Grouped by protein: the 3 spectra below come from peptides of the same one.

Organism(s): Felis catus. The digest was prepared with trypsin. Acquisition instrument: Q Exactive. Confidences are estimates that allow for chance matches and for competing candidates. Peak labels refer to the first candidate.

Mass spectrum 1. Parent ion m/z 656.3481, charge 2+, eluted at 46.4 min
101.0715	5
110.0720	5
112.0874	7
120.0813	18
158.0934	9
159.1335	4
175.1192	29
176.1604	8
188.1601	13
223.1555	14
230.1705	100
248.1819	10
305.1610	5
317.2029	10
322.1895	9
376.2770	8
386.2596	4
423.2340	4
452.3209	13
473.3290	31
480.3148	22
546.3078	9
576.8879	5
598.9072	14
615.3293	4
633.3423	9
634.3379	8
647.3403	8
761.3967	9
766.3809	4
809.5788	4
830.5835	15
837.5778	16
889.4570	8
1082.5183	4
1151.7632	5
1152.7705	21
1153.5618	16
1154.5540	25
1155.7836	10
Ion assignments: 175.12 (y1 +R), 322.19 (y2 +F), 423.23 (y3 +T), 766.38 (y6 +SQQ), 317.20 (b1 +[TMT6plex]-S), 546.31 (b3 +QT), 633.34 (b4 +S), 761.40 (b5 +Q), 889.46 (b6 +Q), 158.09 (y1-NH3), 305.16 (y2-NH3), 615.33 (b4-H2O), 647.34 (p-H2O(2+)), 101.07 (Imm-Q), 112.09 (Imm-R-NH3), 120.08 (Imm-F), 230.17 (cleaved tag)
Candidates:
1. [TMT6plex]-SQTSQQTFR (0.99)

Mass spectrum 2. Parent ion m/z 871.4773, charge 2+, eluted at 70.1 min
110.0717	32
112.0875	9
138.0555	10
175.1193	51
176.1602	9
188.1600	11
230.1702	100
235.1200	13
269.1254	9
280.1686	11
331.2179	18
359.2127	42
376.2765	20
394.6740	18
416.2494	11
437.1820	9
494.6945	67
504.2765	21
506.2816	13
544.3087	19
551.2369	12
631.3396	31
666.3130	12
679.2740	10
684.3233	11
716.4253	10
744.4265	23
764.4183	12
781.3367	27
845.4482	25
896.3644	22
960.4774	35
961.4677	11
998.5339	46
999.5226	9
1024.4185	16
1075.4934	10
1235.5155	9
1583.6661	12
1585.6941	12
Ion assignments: 376.28 (y1 +K[TMT6plex]), 764.42 (y4 +C[Carbamidomethyl]VE), 998.53 (y6 +PH), 416.25 (b1 +[TMT6plex]-W), 544.31 (b2 +Q), 631.34 (b3 +S), 744.43 (b4 +I), 716.43 (a4), 110.07 (Imm-H), 230.17 (cleaved tag)
Candidates:
1. [TMT6plex]-WQSIPHC[Carbamidomethyl]VEK[TMT6plex] (0.99)

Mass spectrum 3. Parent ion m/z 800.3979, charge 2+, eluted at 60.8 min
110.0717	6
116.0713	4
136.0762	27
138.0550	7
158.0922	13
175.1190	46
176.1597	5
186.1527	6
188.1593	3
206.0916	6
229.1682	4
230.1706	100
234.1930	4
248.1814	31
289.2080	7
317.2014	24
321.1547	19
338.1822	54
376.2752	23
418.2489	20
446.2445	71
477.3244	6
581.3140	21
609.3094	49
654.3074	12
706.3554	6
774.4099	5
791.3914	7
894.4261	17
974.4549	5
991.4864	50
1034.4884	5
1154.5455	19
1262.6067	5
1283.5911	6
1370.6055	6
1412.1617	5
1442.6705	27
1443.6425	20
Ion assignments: 175.12 (y1 +R), 338.18 (y2 +Y), 894.43 (y8), 991.49 (y9 +P), 1154.55 (y10 +Y), 1283.59 (y11 +E), 317.20 (b1 +[TMT6plex]-S), 446.24 (b2 +E), 609.31 (b3 +Y), 706.36 (b4 +P), 1034.49 (b8), 1262.61 (b10 +VE), 158.09 (y1-NH3), 321.15 (y2-NH3), 974.45 (y9-NH3), 289.21 (a1), 418.25 (a2), 581.31 (a3), 791.39 (p-H2O(2+)), 136.08 (Imm-Y), 230.17 (cleaved tag)
Candidates:
1. [TMT6plex]-SEYPPGSSVEYR (0.99)

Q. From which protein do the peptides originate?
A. Sushi domain-containing protein (CFH, A0ABI7ZF47).

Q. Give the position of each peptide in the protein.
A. WQSIPHCVEK (857-866), SEYPPGSSVEYR (1074-1085), SQTSQQTFR (1155-1163).

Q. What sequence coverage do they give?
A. A total of 31 of 1181 residues (3%).